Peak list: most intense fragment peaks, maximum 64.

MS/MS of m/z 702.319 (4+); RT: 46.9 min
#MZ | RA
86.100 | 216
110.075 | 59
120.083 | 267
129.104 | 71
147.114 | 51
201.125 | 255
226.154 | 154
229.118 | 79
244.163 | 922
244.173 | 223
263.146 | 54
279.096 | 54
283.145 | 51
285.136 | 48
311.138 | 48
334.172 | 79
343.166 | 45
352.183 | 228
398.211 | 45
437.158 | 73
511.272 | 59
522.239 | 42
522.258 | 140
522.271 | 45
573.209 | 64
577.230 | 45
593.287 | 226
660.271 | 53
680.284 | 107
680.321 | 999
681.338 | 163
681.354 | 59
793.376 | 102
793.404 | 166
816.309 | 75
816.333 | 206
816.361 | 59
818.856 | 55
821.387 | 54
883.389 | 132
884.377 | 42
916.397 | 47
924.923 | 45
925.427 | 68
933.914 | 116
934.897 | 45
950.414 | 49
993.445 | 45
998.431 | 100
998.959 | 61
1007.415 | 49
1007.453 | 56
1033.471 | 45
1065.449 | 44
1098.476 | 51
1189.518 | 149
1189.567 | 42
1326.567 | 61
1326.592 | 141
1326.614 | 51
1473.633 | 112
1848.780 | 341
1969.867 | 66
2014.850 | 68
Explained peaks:
147.114	y1
244.163	y2
522.258	y4
593.287	y5
680.321	y6
793.404	y7
229.118	b2
343.166	b3
573.209	b5
816.333	b7
1189.518	b10
1326.592	b11
818.856	b13 2+
883.389	b14 2+
933.914	b15 2+
1007.453	b16 2+
226.154	y2-H2O
1848.780	b15-H2O
924.923	b15-H2O 2+
998.431	b16-H2O 2+
201.125	a2
279.096	int(YD)
283.145	int(FY-CO)
285.136	int(HF)
311.138	int(FY)
120.083	F immonium
925.427	b15-H2O 2+ isotope
Peptide: DLNDDKDPYLHFYETFLSAYDPK
Reliability: 99%
Modifications: none | Calculated monoisotopic mass: 2805.2810 Da | Cleavages seen: 15 of 22

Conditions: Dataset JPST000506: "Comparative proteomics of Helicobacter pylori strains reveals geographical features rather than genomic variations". Conditions of this sample: organism: Helicobacter pylori. Proteins were cut into peptides with trypsin.